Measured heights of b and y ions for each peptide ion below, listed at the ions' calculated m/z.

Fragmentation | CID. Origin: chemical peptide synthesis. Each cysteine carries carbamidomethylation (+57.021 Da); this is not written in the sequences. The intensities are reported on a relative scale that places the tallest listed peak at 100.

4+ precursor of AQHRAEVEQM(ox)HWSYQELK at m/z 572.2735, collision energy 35
169.085 Th, 0.8 = b3++
195.123 Th, 0.4 = y3++
200.103 Th, 4.4 = b2
247.135 Th, 1.9 = b4++
259.153 Th, 0.5 = y4++
260.197 Th, 12.5 = y2
282.654 Th, 0.9 = b5++
337.162 Th, 1.7 = b3
347.175 Th, 5.9 = b6++
350.509 Th, 0.6 = b9+++
364.182 Th, 1.0 = y8+++
384.200 Th, 1.6 = y6++
389.239 Th, 1.7 = y3
396.709 Th, 3.4 = b7++
399.521 Th, 1.4 = b10+++
413.194 Th, 1.1 = y9+++
445.207 Th, 7.5 = b11+++
455.880 Th, 2.7 = y10+++
461.230 Th, 3.2 = b8++
477.240 Th, 6.4 = y7++
493.263 Th, 2.9 = b4
498.894 Th, 5.0 = y11+++
517.298 Th, 1.3 = y4
525.260 Th, 7.6 = b9++
536.244 Th, 7.5 = b13+++
545.769 Th, 9.6 = y8++
590.599 Th, 1.8 = b14+++
598.610 Th, 5.4 = y14+++
598.777 Th, 5.4 = b10++
633.285 Th, 7.9 = b15+++
650.644 Th, 10.7 = y15+++
667.307 Th, 13.6 = b11++
676.299 Th, 12.9 = b16+++
680.361 Th, 5.3 = y5
683.316 Th, 2.2 = y10++
693.343 Th, 6.8 = b6
696.330 Th, 100.0 = y16+++
739.016 Th, 6.3 = y17+++
760.347 Th, 1.9 = b12++
767.393 Th, 19.3 = y6
792.411 Th, 3.0 = b7
797.372 Th, 3.3 = y12++
803.863 Th, 2.5 = b13++
861.893 Th, 1.9 = y13++
885.394 Th, 7.0 = b14++
897.412 Th, 2.9 = y14++
921.454 Th, 1.3 = b8
949.424 Th, 5.8 = b15++
953.473 Th, 6.7 = y7
975.462 Th, 1.3 = y15++
1013.945 Th, 3.2 = b16++
1090.532 Th, 0.8 = y8
1196.548 Th, 0.5 = b10

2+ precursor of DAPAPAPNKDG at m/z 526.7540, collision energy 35
187.071 Th, 2.0 = b2
191.066 Th, 2.1 = y2
284.124 Th, 9.7 = b3
301.151 Th, 0.5 = y6++
319.161 Th, 2.6 = y3
349.677 Th, 9.6 = y7++
355.161 Th, 27.2 = b4
385.196 Th, 0.9 = y8++
431.725 Th, 1.0 = b9++
433.204 Th, 1.4 = y4
433.722 Th, 100.0 = y9++
452.214 Th, 1.6 = b5
469.241 Th, 7.8 = y10++
489.238 Th, 11.6 = b10++
530.257 Th, 1.1 = y5
601.294 Th, 2.5 = y6
620.304 Th, 1.0 = b7
698.347 Th, 75.4 = y7
734.347 Th, 1.7 = b8
769.384 Th, 4.0 = y8
862.442 Th, 5.1 = b9
866.437 Th, 6.7 = y9
937.474 Th, 0.1 = y10
977.469 Th, 0.1 = b10

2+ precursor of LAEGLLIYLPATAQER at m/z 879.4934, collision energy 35
304.162 Th, 0.2 = y2
314.171 Th, 0.3 = b3
371.193 Th, 0.8 = b4
432.220 Th, 1.1 = y3
443.243 Th, 0.1 = y8++
484.277 Th, 3.8 = b5
503.257 Th, 2.8 = y4
581.317 Th, 1.0 = y10++
597.361 Th, 14.8 = b6
604.305 Th, 2.3 = y5
637.859 Th, 0.1 = y11++
675.342 Th, 1.6 = y6
694.401 Th, 0.2 = y12++
710.445 Th, 20.6 = b7
722.912 Th, 0.1 = y13++
772.395 Th, 100.0 = y7
787.433 Th, 1.9 = y14++
885.479 Th, 18.6 = y8
986.592 Th, 45.0 = b9
1048.542 Th, 64.2 = y9
1083.645 Th, 0.7 = b10
1154.682 Th, 1.4 = b11
1161.626 Th, 26.3 = y10
1255.730 Th, 1.1 = b12
1274.710 Th, 11.3 = y11
1326.767 Th, 0.7 = b13
1387.794 Th, 0.3 = y12
1444.816 Th, 0.4 = y13
1454.825 Th, 0.2 = b14
1583.868 Th, 0.4 = b15

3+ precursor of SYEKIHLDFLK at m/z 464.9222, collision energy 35
147.113 Th, 1.9 = y1
251.103 Th, 10.5 = b2
260.197 Th, 0.5 = y2
311.166 Th, 0.1 = b5++
318.192 Th, 1.0 = y5++
379.695 Th, 7.7 = b6++
380.145 Th, 7.7 = b3
386.721 Th, 3.7 = y6++
407.265 Th, 6.7 = y3
436.237 Th, 13.4 = b7++
443.263 Th, 3.0 = y7++
493.751 Th, 5.8 = b8++
507.311 Th, 12.8 = y8++
508.240 Th, 5.3 = b4
522.292 Th, 6.5 = y4
567.285 Th, 8.5 = b9++
571.832 Th, 100.0 = y9++
621.324 Th, 2.6 = b5
623.827 Th, 11.1 = b10++
635.376 Th, 11.3 = y5
653.364 Th, 7.3 = y10++
758.383 Th, 2.3 = b6
772.435 Th, 4.2 = y6
871.467 Th, 0.4 = b7
885.519 Th, 2.8 = y7
986.494 Th, 0.3 = b8
1013.614 Th, 0.1 = y8
1133.563 Th, 0.4 = b9
1142.657 Th, 0.1 = y9

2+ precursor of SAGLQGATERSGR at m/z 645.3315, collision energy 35
216.098 Th, 51.3 = b3
232.140 Th, 8.9 = y2
319.172 Th, 72.8 = y3
329.182 Th, 30.4 = b4
353.186 Th, 2.0 = y6++
388.704 Th, 5.8 = y7++
417.215 Th, 27.6 = y8++
457.241 Th, 19.7 = b5
475.274 Th, 100.0 = y4
481.244 Th, 25.4 = y9++
486.249 Th, 5.9 = b10++
514.262 Th, 6.1 = b6
529.765 Th, 4.8 = b11++
537.786 Th, 14.9 = y10++
558.276 Th, 9.9 = b12++
566.297 Th, 88.8 = y11++
585.299 Th, 9.5 = b7
601.815 Th, 21.8 = y12++
604.316 Th, 15.1 = y5
686.347 Th, 3.7 = b8
705.364 Th, 16.8 = y6
776.401 Th, 9.8 = y7
815.389 Th, 16.2 = b9
833.422 Th, 43.6 = y8
961.481 Th, 17.0 = y9
971.490 Th, 29.4 = b10
1058.522 Th, 12.5 = b11
1074.565 Th, 1.2 = y10
1115.544 Th, 55.6 = b12
1131.587 Th, 1.7 = y11
1202.624 Th, 0.3 = y12

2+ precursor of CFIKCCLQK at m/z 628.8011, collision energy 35
275.146 Th, 8.6 = b4++
275.171 Th, 8.6 = y2
308.106 Th, 45.1 = b2
355.162 Th, 7.9 = b5++
388.255 Th, 8.7 = y3
418.710 Th, 18.9 = y6++
421.190 Th, 47.9 = b3
435.177 Th, 8.8 = b6++
475.252 Th, 12.0 = y7++
548.286 Th, 38.6 = y4
548.786 Th, 38.6 = y8++
549.285 Th, 25.8 = b4
555.748 Th, 22.4 = b8++
708.317 Th, 77.2 = y5
709.316 Th, 34.7 = b5
836.412 Th, 100.0 = y6
869.347 Th, 13.8 = b6
949.496 Th, 54.2 = y7
982.431 Th, 31.8 = b7
1096.564 Th, 0.6 = y8
1110.489 Th, 33.1 = b8

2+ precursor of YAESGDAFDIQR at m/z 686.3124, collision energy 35
235.108 Th, 23.5 = b2
303.178 Th, 18.4 = y2
364.150 Th, 18.3 = b3
375.201 Th, 0.4 = y6++
416.262 Th, 28.3 = y3
451.182 Th, 12.8 = b4
461.225 Th, 2.5 = y8++
504.741 Th, 2.1 = y9++
508.204 Th, 6.1 = b5
531.289 Th, 80.3 = y4
569.262 Th, 35.8 = y10++
623.231 Th, 23.3 = b6
678.357 Th, 71.0 = y5
694.268 Th, 6.6 = b7
749.394 Th, 52.5 = y6
841.336 Th, 20.6 = b8
864.421 Th, 37.6 = y7
921.442 Th, 70.8 = y8
956.363 Th, 14.8 = b9
1008.474 Th, 100.0 = y9
1069.447 Th, 10.7 = b10
1137.517 Th, 40.5 = y10
1197.506 Th, 9.3 = b11
1208.554 Th, 5.4 = y11

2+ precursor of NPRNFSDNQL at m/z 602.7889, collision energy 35
212.103 Th, 0.7 = b2
260.160 Th, 5.1 = y2
315.161 Th, 0.4 = b5++
368.204 Th, 6.0 = b3
374.203 Th, 5.5 = y3
416.191 Th, 0.9 = b7++
473.212 Th, 15.0 = b8++
482.247 Th, 23.7 = b4
489.230 Th, 8.8 = y4
497.241 Th, 1.7 = y8++
537.242 Th, 100.0 = b9++
545.767 Th, 20.8 = y9++
576.262 Th, 14.1 = y5
629.315 Th, 22.2 = b5
716.347 Th, 12.2 = b6
723.331 Th, 4.1 = y6
831.374 Th, 16.7 = b7
837.374 Th, 5.5 = y7
945.417 Th, 12.4 = b8
993.475 Th, 1.6 = y8
1073.476 Th, 2.6 = b9
1090.528 Th, 0.1 = y9

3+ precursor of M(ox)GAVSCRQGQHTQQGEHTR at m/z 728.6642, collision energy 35
276.101 Th, 10.2 = b3
276.167 Th, 10.2 = y2
375.170 Th, 8.6 = b4
413.226 Th, 17.4 = y3
478.731 Th, 5.9 = y8++
542.268 Th, 4.9 = y4
547.260 Th, 10.5 = y9++
599.290 Th, 19.6 = y5
614.769 Th, 45.4 = b11++
622.232 Th, 4.9 = b6
639.800 Th, 7.5 = y11++
665.293 Th, 32.7 = b12++
729.322 Th, 10.5 = b13++
781.880 Th, 3.9 = y13++
821.862 Th, 2.8 = b15++
855.407 Th, 71.3 = y7
861.896 Th, 4.8 = y14++
906.392 Th, 38.8 = b8
954.913 Th, 100.0 = b17++
954.946 Th, 100.0 = y16++
956.454 Th, 34.4 = y8
1018.975 Th, 8.5 = y18++
1093.513 Th, 5.7 = y9
1221.572 Th, 5.1 = y10
1228.531 Th, 3.9 = b11
1278.593 Th, 2.6 = y11
1329.579 Th, 2.0 = b12

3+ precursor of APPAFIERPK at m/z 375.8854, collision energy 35
147.113 Th, 1.4 = y1
169.097 Th, 100.0 = b2
200.637 Th, 3.7 = y3++
244.166 Th, 2.2 = y2
265.158 Th, 0.8 = y4++
266.150 Th, 1.9 = b3
321.700 Th, 3.6 = y5++
337.187 Th, 1.8 = b4
395.235 Th, 5.7 = y6++
400.267 Th, 5.4 = y3
430.753 Th, 6.6 = y7++
441.745 Th, 2.6 = b8++
484.255 Th, 6.3 = b5
490.272 Th, 3.2 = b9++
527.806 Th, 54.8 = y9++
529.309 Th, 12.2 = y4
597.340 Th, 0.8 = b6
642.393 Th, 2.7 = y5
726.382 Th, 1.2 = b7
789.462 Th, 4.5 = y6
860.499 Th, 0.5 = y7
882.483 Th, 0.1 = b8

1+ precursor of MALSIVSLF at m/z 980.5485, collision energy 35
279.170 Th, 0.2 = y2
316.169 Th, 1.4 = b3
366.202 Th, 0.6 = y3
403.201 Th, 2.9 = b4
465.271 Th, 2.5 = y4
516.285 Th, 11.6 = b5
578.355 Th, 2.6 = y5
615.353 Th, 25.9 = b6
665.387 Th, 3.7 = y6
702.385 Th, 28.1 = b7
778.471 Th, 3.6 = y7
815.470 Th, 100.0 = b8
849.508 Th, 1.7 = y8

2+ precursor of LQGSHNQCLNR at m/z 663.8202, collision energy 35
242.150 Th, 8.2 = b2
289.162 Th, 7.8 = y2
299.171 Th, 2.7 = b3
319.156 Th, 0.2 = b6++
386.203 Th, 1.7 = b4
402.246 Th, 6.8 = y3
471.222 Th, 20.7 = y7++
514.738 Th, 9.8 = y8++
519.743 Th, 0.7 = b9++
523.262 Th, 12.2 = b5
543.249 Th, 100.0 = y9++
562.277 Th, 21.4 = y4
576.764 Th, 0.6 = b10++
607.278 Th, 13.0 = y10++
637.305 Th, 33.6 = b6
690.335 Th, 20.3 = y5
765.364 Th, 9.5 = b7
804.378 Th, 51.9 = y6
925.394 Th, 5.8 = b8
941.437 Th, 27.5 = y7
1028.469 Th, 9.4 = y8
1038.479 Th, 9.2 = b9
1085.490 Th, 63.1 = y9
1152.521 Th, 7.2 = b10
1213.549 Th, 0.3 = y10

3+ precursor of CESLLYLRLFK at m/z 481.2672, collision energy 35
147.113 Th, 2.5 = y1
282.187 Th, 1.5 = y4++
290.081 Th, 12.3 = b2
294.181 Th, 2.7 = y2
338.729 Th, 4.5 = y5++
377.113 Th, 3.3 = b3
407.265 Th, 3.2 = y3
420.261 Th, 22.4 = y6++
476.803 Th, 6.1 = y7++
490.197 Th, 2.4 = b4
518.268 Th, 5.2 = b8++
533.345 Th, 16.4 = y8++
563.366 Th, 2.9 = y4
574.810 Th, 3.7 = b9++
576.861 Th, 100.0 = y9++
603.281 Th, 2.5 = b5
641.382 Th, 17.9 = y10++
648.344 Th, 3.4 = b10++
676.450 Th, 7.0 = y5
766.344 Th, 1.1 = b6
839.514 Th, 3.5 = y6
879.428 Th, 0.3 = b7
952.598 Th, 1.4 = y7
1035.529 Th, 0.6 = b8
1148.613 Th, 0.6 = b9

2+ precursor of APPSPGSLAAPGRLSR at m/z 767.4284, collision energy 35
262.151 Th, 2.0 = y2
266.150 Th, 3.4 = b3
353.182 Th, 8.2 = b4
375.235 Th, 5.3 = y3
414.246 Th, 2.3 = y8++
450.235 Th, 0.6 = b5
470.788 Th, 21.0 = y9++
507.256 Th, 12.0 = b6
514.304 Th, 1.6 = y10++
531.336 Th, 5.4 = y4
542.815 Th, 4.4 = y11++
580.315 Th, 1.6 = b13++
588.358 Th, 5.1 = y5
591.341 Th, 46.3 = y12++
594.288 Th, 16.1 = b7
634.857 Th, 12.5 = y13++
680.373 Th, 15.8 = b15++
683.383 Th, 100.0 = y14++
685.410 Th, 29.4 = y6
707.372 Th, 12.9 = b8
731.910 Th, 75.2 = y15++
756.448 Th, 10.8 = y7
778.409 Th, 4.9 = b9
827.485 Th, 9.4 = y8
849.446 Th, 13.2 = b10
940.569 Th, 35.7 = y9
946.499 Th, 2.3 = b11
1003.521 Th, 1.5 = b12
1027.601 Th, 3.5 = y10
1084.622 Th, 2.0 = y11
1159.622 Th, 5.9 = b13
1181.675 Th, 21.1 = y12
1268.707 Th, 34.9 = y13
1272.706 Th, 3.4 = b14
1359.738 Th, 17.6 = b15
1365.760 Th, 26.2 = y14
1462.812 Th, 0.3 = y15